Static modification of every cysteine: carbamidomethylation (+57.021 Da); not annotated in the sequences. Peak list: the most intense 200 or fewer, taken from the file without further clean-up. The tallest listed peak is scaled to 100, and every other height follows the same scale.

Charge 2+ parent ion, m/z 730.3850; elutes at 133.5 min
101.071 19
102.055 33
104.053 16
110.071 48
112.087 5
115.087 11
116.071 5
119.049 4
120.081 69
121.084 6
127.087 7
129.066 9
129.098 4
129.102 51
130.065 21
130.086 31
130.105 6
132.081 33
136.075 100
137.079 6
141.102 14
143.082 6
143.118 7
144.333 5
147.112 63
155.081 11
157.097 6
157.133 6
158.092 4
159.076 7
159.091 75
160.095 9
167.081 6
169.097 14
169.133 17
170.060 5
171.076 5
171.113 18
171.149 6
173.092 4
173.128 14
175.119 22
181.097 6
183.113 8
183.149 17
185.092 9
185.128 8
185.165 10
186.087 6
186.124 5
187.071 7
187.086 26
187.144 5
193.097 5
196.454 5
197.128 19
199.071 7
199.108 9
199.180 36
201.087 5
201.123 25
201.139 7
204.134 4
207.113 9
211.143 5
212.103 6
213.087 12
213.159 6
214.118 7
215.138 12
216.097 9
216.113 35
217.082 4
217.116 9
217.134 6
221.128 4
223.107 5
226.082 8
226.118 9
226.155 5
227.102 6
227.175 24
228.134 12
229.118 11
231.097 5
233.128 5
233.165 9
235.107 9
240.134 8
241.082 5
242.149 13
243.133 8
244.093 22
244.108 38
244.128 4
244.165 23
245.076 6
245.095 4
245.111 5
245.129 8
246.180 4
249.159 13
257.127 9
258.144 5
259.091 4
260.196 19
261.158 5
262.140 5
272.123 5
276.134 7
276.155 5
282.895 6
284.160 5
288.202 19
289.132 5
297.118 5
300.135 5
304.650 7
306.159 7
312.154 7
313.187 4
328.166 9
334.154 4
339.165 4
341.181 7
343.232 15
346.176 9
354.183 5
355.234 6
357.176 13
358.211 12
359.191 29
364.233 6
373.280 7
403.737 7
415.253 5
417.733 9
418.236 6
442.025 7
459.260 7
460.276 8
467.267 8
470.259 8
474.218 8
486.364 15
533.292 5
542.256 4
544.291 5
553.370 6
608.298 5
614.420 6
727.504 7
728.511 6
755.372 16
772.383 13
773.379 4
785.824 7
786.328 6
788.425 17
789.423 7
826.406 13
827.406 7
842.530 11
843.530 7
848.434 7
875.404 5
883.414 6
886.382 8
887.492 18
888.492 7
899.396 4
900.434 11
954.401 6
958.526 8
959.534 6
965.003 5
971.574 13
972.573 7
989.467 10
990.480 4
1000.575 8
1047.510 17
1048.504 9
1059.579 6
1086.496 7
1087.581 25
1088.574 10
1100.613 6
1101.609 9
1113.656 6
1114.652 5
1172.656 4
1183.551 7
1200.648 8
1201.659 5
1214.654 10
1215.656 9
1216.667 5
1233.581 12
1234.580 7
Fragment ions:
| m/z | ion |
|---|---|
| 101.071 | Imm-Q |
| 120.081 | Imm-F |
| 121.084 | Imm-F M+1 |
| 129.102 | y1-H2O |
| 130.086 | y1-NH3 |
| 130.105 | y1-H2O M+1 |
| 147.112 | y1 |
| 159.091 | Imm-W |
| 160.095 | Imm-W M+1 |
| 199.180 | a2 |
| 227.175 | b2 |
| 244.128 | y2-H2O |
| 262.140 | y2 |
| 341.181 | y3-H2O |
| 357.176 | int QLD |
| 359.191 | y3 |
| 474.218 | y4 |
| 608.298 | y10-H2O++ |
| 772.383 | y7 |
| 883.414 | y8-NH3 |
| 900.434 | y8 |
| 1047.510 | y9 |
| 1048.504 | y9 M+1 |
| 1233.581 | y10 |
| 1234.580 | y10 M+1 |
Candidate: LLWFQGQLDPDK, 0.99
Modified residues: none
Protein: Translation machinery-associated protein 16 (TMA16, A0A671YRP1)
Protein's organism: Sparus aurata
Neutral mass: 1458.755 Da

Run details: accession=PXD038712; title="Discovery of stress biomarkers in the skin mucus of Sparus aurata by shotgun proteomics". organism=Sparus aurata. Experimental condition: material: skin mucus; treatment: hypoxia. Proteolysis was carried out with trypsin. Instrument = Q Exactive.